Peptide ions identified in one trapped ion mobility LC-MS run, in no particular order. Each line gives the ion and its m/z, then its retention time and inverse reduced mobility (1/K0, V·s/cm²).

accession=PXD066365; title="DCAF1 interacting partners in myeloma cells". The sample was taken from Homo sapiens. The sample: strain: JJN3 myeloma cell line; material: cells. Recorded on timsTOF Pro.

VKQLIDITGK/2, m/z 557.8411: 51.8 min, 1/K0 0.869
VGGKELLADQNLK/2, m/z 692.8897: 48.5 min, 1/K0 0.989
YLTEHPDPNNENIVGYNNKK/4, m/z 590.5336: 52.0 min, 1/K0 0.861
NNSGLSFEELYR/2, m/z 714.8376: 81.0 min, 1/K0 0.969
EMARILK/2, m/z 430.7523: 37.3 min, 1/K0 0.817
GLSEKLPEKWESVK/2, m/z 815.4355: 58.0 min, 1/K0 1.053
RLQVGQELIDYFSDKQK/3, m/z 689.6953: 88.9 min, 1/K0 0.949
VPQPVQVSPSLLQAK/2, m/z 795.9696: 77.8 min, 1/K0 1.047
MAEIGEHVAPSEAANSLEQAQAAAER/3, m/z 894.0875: 78.5 min, 1/K0 0.985
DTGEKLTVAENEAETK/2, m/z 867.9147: 46.5 min, 1/K0 1.071
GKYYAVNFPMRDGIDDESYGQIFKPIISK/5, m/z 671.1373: 96.0 min, 1/K0 0.950
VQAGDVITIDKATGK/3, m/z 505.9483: 54.6 min, 1/K0 0.816
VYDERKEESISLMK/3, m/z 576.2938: 49.3 min, 1/K0 0.833
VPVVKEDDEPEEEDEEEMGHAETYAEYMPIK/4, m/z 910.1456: 89.0 min, 1/K0 0.992
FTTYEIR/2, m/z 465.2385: 51.8 min, 1/K0 0.816
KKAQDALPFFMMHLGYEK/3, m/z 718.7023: 87.8 min, 1/K0 0.946
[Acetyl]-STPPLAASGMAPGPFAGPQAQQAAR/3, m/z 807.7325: 93.1 min, 1/K0 0.948
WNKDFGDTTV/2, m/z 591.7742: 60.3 min, 1/K0 0.885
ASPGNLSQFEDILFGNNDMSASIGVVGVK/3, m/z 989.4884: 112.4 min, 1/K0 1.047
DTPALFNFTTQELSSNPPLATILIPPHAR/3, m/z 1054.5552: 112.7 min, 1/K0 1.219
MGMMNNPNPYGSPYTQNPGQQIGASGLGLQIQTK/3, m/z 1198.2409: 95.3 min, 1/K0 1.120
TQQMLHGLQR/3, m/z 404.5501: 39.2 min, 1/K0 0.728
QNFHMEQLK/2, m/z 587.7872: 43.1 min, 1/K0 0.905
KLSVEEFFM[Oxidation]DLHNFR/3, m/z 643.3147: 99.3 min, 1/K0 0.901
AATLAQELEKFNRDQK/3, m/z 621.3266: 67.6 min, 1/K0 0.864
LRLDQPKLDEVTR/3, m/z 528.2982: 57.5 min, 1/K0 0.845
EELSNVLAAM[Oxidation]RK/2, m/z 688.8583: 51.3 min, 1/K0 0.980
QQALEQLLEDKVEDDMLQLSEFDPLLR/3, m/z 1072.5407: 118.7 min, 1/K0 1.105
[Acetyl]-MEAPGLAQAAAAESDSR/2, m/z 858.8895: 86.7 min, 1/K0 1.150
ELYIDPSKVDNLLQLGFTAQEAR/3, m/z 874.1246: 108.9 min, 1/K0 1.114
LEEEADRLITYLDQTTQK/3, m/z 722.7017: 94.2 min, 1/K0 0.940
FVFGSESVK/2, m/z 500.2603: 59.8 min, 1/K0 0.839
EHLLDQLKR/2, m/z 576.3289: 43.9 min, 1/K0 0.896
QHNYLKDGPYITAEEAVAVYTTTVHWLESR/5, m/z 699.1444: 114.1 min, 1/K0 0.933
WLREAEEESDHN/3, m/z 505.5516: 42.0 min, 1/K0 0.768
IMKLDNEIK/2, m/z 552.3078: 46.5 min, 1/K0 0.888
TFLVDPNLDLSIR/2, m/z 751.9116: 99.3 min, 1/K0 1.012
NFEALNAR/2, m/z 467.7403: 45.1 min, 1/K0 0.806
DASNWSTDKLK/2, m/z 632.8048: 44.9 min, 1/K0 0.921
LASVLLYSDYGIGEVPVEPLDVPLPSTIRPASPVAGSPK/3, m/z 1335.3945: 109.9 min, 1/K0 1.197
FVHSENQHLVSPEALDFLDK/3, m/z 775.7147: 86.1 min, 1/K0 0.930
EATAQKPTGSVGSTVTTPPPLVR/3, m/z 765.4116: 61.5 min, 1/K0 0.920
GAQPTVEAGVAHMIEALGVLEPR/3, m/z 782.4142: 111.2 min, 1/K0 1.023
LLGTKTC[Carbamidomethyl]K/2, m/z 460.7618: 58.9 min, 1/K0 0.806
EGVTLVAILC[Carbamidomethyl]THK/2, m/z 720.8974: 95.1 min, 1/K0 1.020